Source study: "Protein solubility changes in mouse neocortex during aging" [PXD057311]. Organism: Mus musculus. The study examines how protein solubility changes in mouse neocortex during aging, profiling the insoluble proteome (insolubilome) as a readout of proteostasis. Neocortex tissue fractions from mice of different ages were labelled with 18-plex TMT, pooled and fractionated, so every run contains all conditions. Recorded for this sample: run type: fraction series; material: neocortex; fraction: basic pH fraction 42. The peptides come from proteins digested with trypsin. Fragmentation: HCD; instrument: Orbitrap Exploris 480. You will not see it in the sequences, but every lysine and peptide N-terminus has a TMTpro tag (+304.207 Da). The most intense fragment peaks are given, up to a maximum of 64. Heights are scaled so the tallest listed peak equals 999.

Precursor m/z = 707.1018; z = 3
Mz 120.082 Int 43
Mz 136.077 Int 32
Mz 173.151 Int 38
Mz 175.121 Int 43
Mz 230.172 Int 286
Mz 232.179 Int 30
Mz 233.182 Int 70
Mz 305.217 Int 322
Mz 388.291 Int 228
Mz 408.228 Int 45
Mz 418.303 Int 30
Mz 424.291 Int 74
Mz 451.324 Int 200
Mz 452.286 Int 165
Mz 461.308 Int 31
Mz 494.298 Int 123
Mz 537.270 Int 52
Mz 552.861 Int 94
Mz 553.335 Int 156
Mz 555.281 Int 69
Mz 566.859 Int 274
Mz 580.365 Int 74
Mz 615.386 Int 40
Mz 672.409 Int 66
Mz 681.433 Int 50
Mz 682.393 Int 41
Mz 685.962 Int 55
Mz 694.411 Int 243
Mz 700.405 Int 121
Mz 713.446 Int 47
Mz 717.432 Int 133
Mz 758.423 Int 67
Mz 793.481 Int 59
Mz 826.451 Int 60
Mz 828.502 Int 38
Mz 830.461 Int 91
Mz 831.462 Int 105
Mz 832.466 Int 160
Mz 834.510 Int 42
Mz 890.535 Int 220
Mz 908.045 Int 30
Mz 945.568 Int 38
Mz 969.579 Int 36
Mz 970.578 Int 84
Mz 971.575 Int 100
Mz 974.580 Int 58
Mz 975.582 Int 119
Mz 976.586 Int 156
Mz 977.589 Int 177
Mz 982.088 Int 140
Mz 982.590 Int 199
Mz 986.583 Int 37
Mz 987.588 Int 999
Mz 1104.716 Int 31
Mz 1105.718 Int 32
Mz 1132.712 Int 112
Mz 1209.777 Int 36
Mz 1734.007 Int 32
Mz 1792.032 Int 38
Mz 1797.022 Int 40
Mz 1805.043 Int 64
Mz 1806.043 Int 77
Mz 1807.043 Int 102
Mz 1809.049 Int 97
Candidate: FTFKPPVNEK, probability 0.99
Molecular formula: C82[13C]21H162N16[15N]6O24; Calculated mass: 2118.2659 Da; Intensity explained: 53%; Bond coverage: 9 of 9; Species: Mus musculus; Order not shown by the fragments: none
Peak labels:
ion	m/z
y1	451.324
y2	580.365
y3	694.411
y4	793.481
y5	890.535
y6	987.588
y6^2+	494.298
y9^2+	834.510
b1	452.286
b2	553.335
b3	700.405
b4	1132.712
b4^2+	566.859
b5^2+	615.386
b7^2+	713.446
y6-H2O	969.579
b3-H2O	682.393
a1	424.291
a3	672.409
a4	1104.716
internal-PPVN	408.228
internal-PPVNE	537.270
internal-TFK	681.433
imm F	120.082
cleaved tag	305.217
a4 iso1	1105.718